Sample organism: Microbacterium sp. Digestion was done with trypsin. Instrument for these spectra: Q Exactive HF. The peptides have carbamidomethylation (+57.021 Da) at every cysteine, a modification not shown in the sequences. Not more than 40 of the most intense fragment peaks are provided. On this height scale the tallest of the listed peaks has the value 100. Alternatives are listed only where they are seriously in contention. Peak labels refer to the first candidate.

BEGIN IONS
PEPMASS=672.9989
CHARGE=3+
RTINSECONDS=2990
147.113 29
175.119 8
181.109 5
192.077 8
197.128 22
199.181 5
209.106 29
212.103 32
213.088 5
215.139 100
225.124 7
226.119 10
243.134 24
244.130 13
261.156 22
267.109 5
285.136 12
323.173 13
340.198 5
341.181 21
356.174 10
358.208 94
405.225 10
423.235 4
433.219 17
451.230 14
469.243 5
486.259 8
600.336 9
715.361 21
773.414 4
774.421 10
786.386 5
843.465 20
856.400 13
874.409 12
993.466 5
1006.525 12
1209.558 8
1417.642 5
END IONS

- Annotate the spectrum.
  147.113 = y1; 261.156 = y2; 358.208 = y3; 244.130 = y4^2+; 600.336 = y5; 715.361 = y6; 843.465 = y7; 1006.525 = y8; 243.134 = b2; 451.230 = b4; 226.119 = b4^2+; 874.409 = b7; 1417.642 = b11; 340.198 = y3-18; 341.181 = y3-17; 469.243 = y4-18; 225.124 = b2-18; 433.219 = b4-18; 856.400 = b7-18; 993.466 = b8-18; 215.139 = a2; 423.235 = a4; 181.109 = internal-AH-28; 209.106 = internal-AH; 212.103 = internal-PN; 267.109 = internal-EH; 285.136 = internal-HF; 356.174 = internal-AHF; 486.259 = internal-KDLE

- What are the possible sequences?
  * EIAHFFEHYKDLEPNK [secure]

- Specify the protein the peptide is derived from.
  Inorganic diphosphatase (NMQ05_02830, A0ACD4B822, Microbacterium maritypicum), residues 119 to 134.

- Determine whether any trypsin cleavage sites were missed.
  1, C-terminal to K10.

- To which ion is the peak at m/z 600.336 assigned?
  The peak at m/z 600.336 is y5: the last 5 residues (LEPNK), charge 1+.